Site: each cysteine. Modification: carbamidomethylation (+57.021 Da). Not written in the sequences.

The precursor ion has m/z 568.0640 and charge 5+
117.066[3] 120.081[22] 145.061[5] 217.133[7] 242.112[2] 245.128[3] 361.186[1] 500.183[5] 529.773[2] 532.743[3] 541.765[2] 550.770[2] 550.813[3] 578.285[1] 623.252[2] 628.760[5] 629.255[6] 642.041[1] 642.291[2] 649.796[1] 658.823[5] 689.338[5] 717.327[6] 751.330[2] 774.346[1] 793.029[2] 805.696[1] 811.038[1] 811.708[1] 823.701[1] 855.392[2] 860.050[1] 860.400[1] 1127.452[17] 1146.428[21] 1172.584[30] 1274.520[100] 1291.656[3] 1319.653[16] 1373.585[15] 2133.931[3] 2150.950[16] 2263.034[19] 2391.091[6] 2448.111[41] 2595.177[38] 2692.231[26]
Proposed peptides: not identified

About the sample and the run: Sampled organism(s): Homo sapiens. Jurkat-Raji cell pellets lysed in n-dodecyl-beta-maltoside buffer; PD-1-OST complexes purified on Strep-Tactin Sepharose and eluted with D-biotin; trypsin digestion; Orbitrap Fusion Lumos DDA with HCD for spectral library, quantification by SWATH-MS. Conditions of this sample: strain: Jurkat T cells with Raji B cells; material: cell lysate; extract: Strep-Tactin affinity purification of PD-1 complexes. The proteins had been digested by trypsin. The instrument in this experiment was Orbitrap Fusion Lumos. These are deconvoluted peaks, so an ion of higher charge, the precursor included, can appear at its 1+ m/z.